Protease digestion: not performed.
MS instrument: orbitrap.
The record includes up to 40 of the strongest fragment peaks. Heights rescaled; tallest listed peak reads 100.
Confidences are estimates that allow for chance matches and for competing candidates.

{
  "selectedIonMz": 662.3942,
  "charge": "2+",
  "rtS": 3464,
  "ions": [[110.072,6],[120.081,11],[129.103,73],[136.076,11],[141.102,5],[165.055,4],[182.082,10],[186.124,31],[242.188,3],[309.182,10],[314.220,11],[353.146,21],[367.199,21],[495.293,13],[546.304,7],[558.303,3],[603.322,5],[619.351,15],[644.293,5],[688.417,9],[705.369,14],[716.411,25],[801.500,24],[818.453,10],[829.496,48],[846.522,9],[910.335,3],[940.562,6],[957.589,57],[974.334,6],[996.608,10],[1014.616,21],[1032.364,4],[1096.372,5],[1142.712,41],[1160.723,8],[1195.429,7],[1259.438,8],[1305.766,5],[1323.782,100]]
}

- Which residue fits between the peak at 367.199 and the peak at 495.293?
  The spacing comes out at 128.094. That corresponds to lysine (K), residue mass 128.095.

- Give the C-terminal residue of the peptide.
  Residue: tyrosine (Y).

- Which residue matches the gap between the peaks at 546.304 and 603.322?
  With a residue mass of 57.021, glycine (G) matches the gap of 57.018.

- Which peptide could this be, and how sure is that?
  RLFEGIIKGKY, probability 99%

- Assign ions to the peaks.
    182.082 y1
  367.199 y3
  495.293 y4
  546.304 b4
  603.322 b5
  716.411 b6
  829.496 b7
  957.589 b8
  1014.616 b9
  1142.712 b10
  940.562 b8-NH3
  996.608 b9-H2O
  688.417 a6
  801.500 a7
  1323.782 p
  186.124 internal KG
  242.188 internal IK
  314.220 internal KGK
  120.081 immonium F
  136.076 immonium Y

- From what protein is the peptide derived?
  Peripheral plasma membrane protein CASK (CASK, O14936), residues 225 to 235.

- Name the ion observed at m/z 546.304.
  That's b4 at m/z 546.304, in other words the first 4 residues (RLFE), charge 1+.

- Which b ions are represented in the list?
  b4, b5, b6, b7, b8, b9 and b10.